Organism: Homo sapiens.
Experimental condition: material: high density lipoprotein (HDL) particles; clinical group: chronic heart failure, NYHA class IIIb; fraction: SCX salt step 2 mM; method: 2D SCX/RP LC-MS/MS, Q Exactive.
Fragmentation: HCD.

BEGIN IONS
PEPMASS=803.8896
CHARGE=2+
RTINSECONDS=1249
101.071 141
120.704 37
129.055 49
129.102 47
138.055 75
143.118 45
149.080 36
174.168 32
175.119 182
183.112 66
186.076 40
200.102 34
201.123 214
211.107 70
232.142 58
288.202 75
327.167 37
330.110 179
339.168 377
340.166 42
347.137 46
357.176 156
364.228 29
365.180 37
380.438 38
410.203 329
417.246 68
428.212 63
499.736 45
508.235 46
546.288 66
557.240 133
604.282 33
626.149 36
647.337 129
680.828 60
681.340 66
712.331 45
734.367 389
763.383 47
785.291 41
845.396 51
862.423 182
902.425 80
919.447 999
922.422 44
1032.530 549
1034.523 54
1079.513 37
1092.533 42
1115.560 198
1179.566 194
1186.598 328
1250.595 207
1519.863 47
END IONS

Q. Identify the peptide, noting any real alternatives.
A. EVQAM(+15.99)LGQSTEELR
Estimated probability: 99%
Other contenders: nothing close

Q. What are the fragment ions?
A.
| m/z | ion |
|---|---|
| 101.071 | imm. Q |
| 175.119 | y1 |
| 200.102 | QA internal |
| 201.123 | a2 |
| 211.107 | b2-H2O |
| 288.202 | y2 |
| 339.168 | b3-H2O |
| 347.137 | QAM(+15.99) internal |
| 357.176 | b3 |
| 410.203 | b4-H2O |
| 417.246 | y3 |
| 428.212 | b4 |
| 546.288 | y4 |
| 557.240 | b5-H2O |
| 647.337 | y5 |
| 680.828 | y12-H2O++ |
| 734.367 | y6 |
| 845.396 | y7-NH3 |
| 862.423 | y7 |
| 902.425 | y8-NH3 |
| 919.447 | y8 |
| 1032.530 | y9 |
| 1115.560 | y10-CH4SO |
| 1179.566 | y10 |
| 1186.598 | y11-CH4SO |
| 1250.595 | y11 |

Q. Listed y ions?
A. y1, y2, y3, y4, y5, y6, y7, y8, y9, y10 and y11.